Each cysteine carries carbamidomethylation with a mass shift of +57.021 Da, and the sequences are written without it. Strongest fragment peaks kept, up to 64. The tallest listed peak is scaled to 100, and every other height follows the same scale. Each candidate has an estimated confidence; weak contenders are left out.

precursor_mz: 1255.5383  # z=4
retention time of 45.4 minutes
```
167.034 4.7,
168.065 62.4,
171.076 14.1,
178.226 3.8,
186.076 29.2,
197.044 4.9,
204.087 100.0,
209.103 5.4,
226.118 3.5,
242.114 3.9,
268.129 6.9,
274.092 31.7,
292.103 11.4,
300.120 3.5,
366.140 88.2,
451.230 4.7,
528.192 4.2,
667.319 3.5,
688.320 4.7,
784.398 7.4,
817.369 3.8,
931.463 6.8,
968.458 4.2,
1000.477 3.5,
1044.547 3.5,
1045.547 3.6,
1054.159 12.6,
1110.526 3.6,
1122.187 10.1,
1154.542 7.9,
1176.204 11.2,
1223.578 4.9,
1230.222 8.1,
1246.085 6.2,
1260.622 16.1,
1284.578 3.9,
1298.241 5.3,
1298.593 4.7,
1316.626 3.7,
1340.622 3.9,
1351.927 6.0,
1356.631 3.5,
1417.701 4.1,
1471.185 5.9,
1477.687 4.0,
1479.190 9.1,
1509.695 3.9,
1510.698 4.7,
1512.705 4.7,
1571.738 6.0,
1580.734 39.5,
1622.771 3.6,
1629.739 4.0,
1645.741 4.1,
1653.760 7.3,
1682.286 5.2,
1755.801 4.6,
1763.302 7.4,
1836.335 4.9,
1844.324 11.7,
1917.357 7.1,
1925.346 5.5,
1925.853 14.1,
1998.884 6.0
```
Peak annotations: oxonium HexNAc-2H2O at 168.07, oxonium HexNAc-H2O at 186.08, oxonium HexNAc at 204.09, b2 at 209.10, b4++ at 226.12, oxonium NeuAc-H2O at 274.09, oxonium NeuAc at 292.10, oxonium HexHexNAc at 366.14, b4 at 451.23, oxonium Hex2HexNAc at 528.19, b6-H2O at 667.32, y6 at 688.32, b7 at 784.40, y7 at 817.37, b8 at 931.46, b9 at 1044.55, b9 isotope at 1045.55, Y1+++ at 1054.16, y10 at 1154.54, b11 at 1260.62, Y0++ at 1479.19, Y1++ at 1580.73, Y1+Fuc++ at 1653.76, Y2++ at 1682.29, Y3++ at 1763.30, Y4++ at 1844.32, Y5++ at 1925.35, Y5++ isotope at 1925.85
Peptide call: HAELSFVFLTDGVTGN[+2059.7349]DSLHESAHSMR at M+2 (prob. 0.90)
Calculated mass: 5016.1123 Da | Source protein: Collagen alpha-2(VI) chain (COL6A2, P12110) | Protein positions: 939-965 | Protein's organism: Homo sapiens | Measured neutral mass: 5018.124 Da (M+2 peak)

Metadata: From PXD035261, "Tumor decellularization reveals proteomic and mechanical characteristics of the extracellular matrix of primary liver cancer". This one is from Homo sapiens. Cleavage enzyme: trypsin. Instrument: Orbitrap Fusion Lumos (fragmentation by HCD).